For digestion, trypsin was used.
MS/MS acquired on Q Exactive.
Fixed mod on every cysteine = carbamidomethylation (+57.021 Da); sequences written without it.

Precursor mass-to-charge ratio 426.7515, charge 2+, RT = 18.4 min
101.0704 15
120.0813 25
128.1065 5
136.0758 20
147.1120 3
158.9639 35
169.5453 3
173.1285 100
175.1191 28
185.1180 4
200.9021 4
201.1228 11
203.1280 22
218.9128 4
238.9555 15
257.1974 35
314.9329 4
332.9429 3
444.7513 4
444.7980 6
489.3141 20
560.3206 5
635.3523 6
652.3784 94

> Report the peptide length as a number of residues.
7 residues in total.

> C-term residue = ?
Arginine, R.

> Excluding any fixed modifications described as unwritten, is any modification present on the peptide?
None to report.

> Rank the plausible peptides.
TVYSVKR 0.90

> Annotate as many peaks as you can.
- 136.0758: immonium Y
- 173.1285: a2
- 175.1191: y1
- 201.1228: b2
- 489.3141: y4
- 635.3523: y5-NH3
- 652.3784: y5

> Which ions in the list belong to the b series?
b2.

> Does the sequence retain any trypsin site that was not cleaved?
After K6; 1 in total.